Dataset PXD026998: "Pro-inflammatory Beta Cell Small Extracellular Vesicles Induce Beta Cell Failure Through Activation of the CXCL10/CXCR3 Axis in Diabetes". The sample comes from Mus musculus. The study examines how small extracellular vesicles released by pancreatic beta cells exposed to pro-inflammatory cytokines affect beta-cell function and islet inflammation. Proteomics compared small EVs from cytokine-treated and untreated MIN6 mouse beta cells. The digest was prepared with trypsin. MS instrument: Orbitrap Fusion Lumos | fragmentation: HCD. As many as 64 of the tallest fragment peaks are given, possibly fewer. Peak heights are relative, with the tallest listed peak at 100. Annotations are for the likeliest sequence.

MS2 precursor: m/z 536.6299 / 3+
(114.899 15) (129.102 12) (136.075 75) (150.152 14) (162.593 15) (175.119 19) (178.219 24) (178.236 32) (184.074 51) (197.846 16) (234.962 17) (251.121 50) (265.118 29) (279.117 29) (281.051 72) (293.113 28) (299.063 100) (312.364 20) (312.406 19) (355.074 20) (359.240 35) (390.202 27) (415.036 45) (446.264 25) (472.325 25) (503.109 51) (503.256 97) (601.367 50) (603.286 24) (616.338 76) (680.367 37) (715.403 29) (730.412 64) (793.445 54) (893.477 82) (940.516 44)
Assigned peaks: 175.119 y1 +R, 359.240 y3 +LA, 472.325 y4 +L, 601.367 y5 +E, 730.412 y6 +E, 893.477 y7 +Y, 503.256 b4, 616.338 b5 +L, 715.403 b6 +V, 390.202 internal-FEL, 136.075 Y immonium
Proposed peptide: [Delta:H(2)C(2)]-VTFELVYEELLAR
Confidence: 85%
Modified residues: an acetaldehyde adduct on the N-terminus; Calculated monoisotopic mass: 1606.8607 Da; Error: +4.5 ppm; Explained intensity: 41%; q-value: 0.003; Species: Bos taurus; Observed mass: 1606.868 Da